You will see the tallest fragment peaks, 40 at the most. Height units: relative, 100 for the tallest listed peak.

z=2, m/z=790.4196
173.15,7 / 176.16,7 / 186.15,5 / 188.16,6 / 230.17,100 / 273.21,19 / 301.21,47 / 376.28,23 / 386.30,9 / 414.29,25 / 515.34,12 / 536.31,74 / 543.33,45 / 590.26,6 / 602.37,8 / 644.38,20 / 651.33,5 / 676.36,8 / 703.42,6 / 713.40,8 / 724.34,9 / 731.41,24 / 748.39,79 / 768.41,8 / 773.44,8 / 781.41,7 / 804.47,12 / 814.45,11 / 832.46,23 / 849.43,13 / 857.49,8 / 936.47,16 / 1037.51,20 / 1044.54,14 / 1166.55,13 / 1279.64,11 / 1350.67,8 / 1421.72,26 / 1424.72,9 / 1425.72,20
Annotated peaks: 230.17 cleaved tag; 273.21 a1; 301.21 b1; 376.28 y1; 386.30 a2; 414.29 b2; 515.34 a3; 536.31 y2; 543.33 b3; 644.38 b4; 651.33 y3; 703.42 a5; 713.40 b5-H2O; 731.41 b5; 748.39 y4; 781.41 prec-H2O^2; 804.47 a6; 814.45 b6-H2O; 832.46 b6; 849.43 y5; 936.47 y6; 1037.51 y7; 1044.54 b8; 1166.55 y8; 1279.64 y9
Shortlist:
* [+229.1629]-ALETSTPDC[+57.0215]K[+229.1629] (high)
Modifications: a TMT 6/10/11-plex tag on the N-terminus, carbamidomethylation on C9 and a TMT 6/10/11-plex tag on K10
Molecular formula: C61[13C]8H116N14[15N]2O23S
Calculated mass: 1578.8329 Da
Observed mass: 1578.825 Da
Order not shown by the fragments: none

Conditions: The biological source of the sample is Drosophila melanogaster. Proteolytic enzyme: trypsin. Measured on Orbitrap Fusion (HCD).